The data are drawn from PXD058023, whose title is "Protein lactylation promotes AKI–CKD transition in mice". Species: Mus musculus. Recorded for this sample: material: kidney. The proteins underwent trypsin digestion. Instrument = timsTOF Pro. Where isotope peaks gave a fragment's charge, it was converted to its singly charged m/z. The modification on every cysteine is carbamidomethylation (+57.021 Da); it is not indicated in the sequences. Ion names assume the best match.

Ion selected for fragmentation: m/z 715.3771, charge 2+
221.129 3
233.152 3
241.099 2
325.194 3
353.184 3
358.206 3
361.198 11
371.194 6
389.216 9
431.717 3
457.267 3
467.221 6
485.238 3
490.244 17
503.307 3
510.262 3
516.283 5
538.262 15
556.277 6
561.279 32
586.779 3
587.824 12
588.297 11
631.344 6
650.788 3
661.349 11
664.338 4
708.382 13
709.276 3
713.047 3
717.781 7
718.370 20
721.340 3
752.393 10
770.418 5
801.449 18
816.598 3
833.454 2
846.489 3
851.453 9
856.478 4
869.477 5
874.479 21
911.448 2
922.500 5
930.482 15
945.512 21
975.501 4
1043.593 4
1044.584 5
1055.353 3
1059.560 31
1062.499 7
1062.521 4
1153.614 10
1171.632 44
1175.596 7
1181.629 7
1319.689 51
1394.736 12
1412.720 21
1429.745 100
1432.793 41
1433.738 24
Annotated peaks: 353.184 (b3-H2O), 361.198 (y2), 371.194 (b3), 467.221 (b4-H2O), 485.238 (b4), 490.244 (y3), 538.262 (b5-H2O), 556.277 (b5), 561.279 (y4), 752.393 (b6-H2O), 856.478 (y6-H2O), 869.477 (b7), 874.479 (y6), 922.500 (b8-H2O), 945.512 (y7), 1059.560 (y8), 1429.745 (prec)
Ranked matches:
- EQINAK[hydroxyisobutyryl]VAEWR - good
Modifications: hydroxyisobutyrylation on K6 | Molecular formula: C63H100N18O20 | Calculated mass: 1428.7361 Da | Explained intensity: 40% | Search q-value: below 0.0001 | Protein: RuvB-like 2 (Ruvbl2, Q9WTM5) | Residues: 274-284 | Species: Mus musculus | Neutral mass: 1428.740 Da